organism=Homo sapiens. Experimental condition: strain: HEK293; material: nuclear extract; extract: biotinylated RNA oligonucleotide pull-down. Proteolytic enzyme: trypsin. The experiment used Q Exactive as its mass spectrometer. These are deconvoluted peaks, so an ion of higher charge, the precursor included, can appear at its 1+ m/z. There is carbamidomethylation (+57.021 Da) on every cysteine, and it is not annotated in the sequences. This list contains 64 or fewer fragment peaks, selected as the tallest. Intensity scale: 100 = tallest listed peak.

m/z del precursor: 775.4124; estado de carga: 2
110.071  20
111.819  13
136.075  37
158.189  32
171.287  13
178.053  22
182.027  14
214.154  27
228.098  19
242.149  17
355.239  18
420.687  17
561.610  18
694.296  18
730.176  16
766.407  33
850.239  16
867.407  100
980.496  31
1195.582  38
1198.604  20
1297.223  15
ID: QLISQIGNAMGYVR (0.90)
Monoisotopic mass: 1548.8082 Da
Precursor mass error: +1.3 ppm
Matched intensity: 54%
Bond coverage: 4 of 13
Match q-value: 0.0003
Protein: WASH complex subunit 4 (WASHC4, Q2M389)
Taxon: Homo sapiens
Precursor neutral mass: 1548.810 Da
What each peak is: 136.075 [immonium Y]; 214.154 [a2]; 242.149 [b2]; 355.239 [b3]; 766.407 [prec-H2O^2+]; 867.407 [y8]; 980.496 [y9]; 1195.582 [y11]